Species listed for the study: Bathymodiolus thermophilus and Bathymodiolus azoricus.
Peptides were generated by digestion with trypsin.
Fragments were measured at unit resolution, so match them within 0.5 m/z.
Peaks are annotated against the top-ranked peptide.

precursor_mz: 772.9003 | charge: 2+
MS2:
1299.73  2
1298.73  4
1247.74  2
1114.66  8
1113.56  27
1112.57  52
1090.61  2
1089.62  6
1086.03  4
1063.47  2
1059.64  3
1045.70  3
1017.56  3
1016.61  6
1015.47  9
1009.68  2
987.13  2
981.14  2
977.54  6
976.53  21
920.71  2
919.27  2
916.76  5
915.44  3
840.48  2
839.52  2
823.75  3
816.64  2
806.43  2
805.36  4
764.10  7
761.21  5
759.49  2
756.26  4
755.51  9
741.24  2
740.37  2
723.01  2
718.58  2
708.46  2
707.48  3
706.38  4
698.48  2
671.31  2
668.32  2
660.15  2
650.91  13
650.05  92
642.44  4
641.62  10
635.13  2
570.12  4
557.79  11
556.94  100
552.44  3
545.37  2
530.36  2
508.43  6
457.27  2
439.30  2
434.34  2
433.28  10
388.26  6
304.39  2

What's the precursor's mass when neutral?
Evaluating 2 × (m/z − 1.00728) gives 1543.786 Da.

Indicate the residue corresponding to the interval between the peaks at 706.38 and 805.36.
Gap: 98.98 | Match: valine (V) | Residue mass: 99.07

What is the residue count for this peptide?
It contains 13 residues.

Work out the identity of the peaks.
y(6) at 706.38; y(7) +V at 805.36; y(9) +PI at 1015.47; y(9)++ at 508.43; y(10) +P at 1112.57; y(10)++ at 556.94; y(11) +W at 1298.73; y(11)++ at 650.05; b(4) at 530.36; b(7) +PIV at 839.52; b(3) or y(3) at 433.28; prec-H2O++ at 764.10; y(7) isotope at 806.43; y(9) isotope at 1016.61; y(10) isotope at 1113.56; y(11) isotope at 1299.73

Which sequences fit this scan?
FVWPPIVAAMEER, 99%

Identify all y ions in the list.
y6, y7, y9, y10 and y11.

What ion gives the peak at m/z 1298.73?
It is y(11) at m/z 1298.73: the last 11 residues (WPPIVAAMEER), charge 1+.

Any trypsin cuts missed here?
None.